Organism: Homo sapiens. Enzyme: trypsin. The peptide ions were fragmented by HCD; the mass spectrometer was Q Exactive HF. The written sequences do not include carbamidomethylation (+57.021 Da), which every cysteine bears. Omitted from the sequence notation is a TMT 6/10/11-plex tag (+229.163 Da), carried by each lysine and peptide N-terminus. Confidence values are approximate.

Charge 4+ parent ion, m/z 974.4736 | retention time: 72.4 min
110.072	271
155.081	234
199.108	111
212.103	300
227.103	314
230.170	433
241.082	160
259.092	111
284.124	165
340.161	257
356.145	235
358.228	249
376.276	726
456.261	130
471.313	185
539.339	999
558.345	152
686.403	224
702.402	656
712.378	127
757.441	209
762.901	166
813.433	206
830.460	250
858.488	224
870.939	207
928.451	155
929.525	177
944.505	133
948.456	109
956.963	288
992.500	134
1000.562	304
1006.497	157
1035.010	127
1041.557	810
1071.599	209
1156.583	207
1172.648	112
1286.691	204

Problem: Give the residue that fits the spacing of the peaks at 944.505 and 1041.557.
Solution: Gap 97.052: proline (P), residue mass 97.053.

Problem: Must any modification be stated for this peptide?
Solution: The answer is yes: deamidation on N16.

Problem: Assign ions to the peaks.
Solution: 110.072 is immonium H; 155.081 is int GP; 199.108 is int PE-28; 212.103 is int PN; 227.103 is int PE; 230.170 is intact tag; 241.082 is int EE-18; 259.092 is int EE; 284.124 is int GPE; 340.161 is int HTT; 356.145 is int PEE; 358.228 is b1; 376.276 is y1; 471.313 is b2; 539.339 is y2; 558.345 is b3; 686.403 is b4; 702.402 is y3; 712.378 is b12^2; 757.441 is b5; 762.901 is b13^2; 813.433 is b14^2; 830.460 is y4; 858.488 is b6; 870.939 is b15^2; 928.451 is b16^2; 929.525 is b7; 944.505 is y5; 948.456 is b17-17^2; 956.963 is b17^2; 1000.562 is b8; 1006.497 is b18^2; 1035.010 is b19^2; 1041.557 is y6; 1071.599 is b9; 1156.583 is y7; 1172.648 is b10; 1286.691 is b11

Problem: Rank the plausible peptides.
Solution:
#1 QLSQATAAATNHTTDN[Deamidated]GVGPEEESVDPNQYYK 98%

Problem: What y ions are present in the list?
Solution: y1, y2, y3, y4, y5, y6 and y7.

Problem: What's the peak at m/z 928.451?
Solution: m/z 928.451 represents b16^2, namely the first 16 residues (QLSQATAAATNHTTDN), charge 2+.

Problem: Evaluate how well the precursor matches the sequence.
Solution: Computed m/z 974.4722, giving +1.4 ppm error.

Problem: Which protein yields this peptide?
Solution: Lysine--tRNA ligase (KARS1, Q15046), residues 47 to 78.